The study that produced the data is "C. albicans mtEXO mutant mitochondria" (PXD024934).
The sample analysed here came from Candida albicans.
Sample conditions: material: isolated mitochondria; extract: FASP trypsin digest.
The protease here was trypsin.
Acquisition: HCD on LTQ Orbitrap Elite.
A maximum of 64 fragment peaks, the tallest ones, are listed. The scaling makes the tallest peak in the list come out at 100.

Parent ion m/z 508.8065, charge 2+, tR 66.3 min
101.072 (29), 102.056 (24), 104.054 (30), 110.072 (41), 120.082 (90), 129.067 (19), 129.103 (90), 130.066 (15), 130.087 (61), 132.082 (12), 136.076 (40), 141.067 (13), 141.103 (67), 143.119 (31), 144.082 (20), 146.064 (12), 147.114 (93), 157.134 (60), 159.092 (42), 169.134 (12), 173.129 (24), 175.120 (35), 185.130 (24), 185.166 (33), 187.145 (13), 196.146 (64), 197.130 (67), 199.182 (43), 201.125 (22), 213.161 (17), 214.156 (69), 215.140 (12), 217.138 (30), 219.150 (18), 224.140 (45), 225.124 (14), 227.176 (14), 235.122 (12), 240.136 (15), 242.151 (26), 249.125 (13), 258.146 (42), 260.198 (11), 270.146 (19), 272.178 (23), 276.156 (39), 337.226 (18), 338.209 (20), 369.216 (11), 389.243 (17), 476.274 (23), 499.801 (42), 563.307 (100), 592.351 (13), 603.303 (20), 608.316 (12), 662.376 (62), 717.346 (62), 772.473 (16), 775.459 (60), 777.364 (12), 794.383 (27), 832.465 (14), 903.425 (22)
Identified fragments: 147.114 [y1+ +K], 276.156 [y2+ +E], 389.243 [y3+ +L], 476.274 [y4+ +S], 563.307 [y5+ +S], 662.376 [y6+ +V], 775.459 [y7+ +L], 242.151 [b2+ +QL], 129.103 [y1-H2O+], 130.087 [y1-NH3+], 258.146 [y2-H2O+], 224.140 [b2-H2O+], 225.124 [b2-NH3+], 337.226 [b3-H2O+], 338.209 [b3-NH3+], 101.072 [a1+], 214.156 [a2+], 499.801 [precursor-H2O++], 102.056 [Imm-E]
Plausible peptides:
1) QLLVSSLEK (0.99)
Mods: none; Formula: C45H81N11O15; Error: +7.0 ppm; Intensity explained: 42%; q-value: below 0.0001; Organism: Candida albicans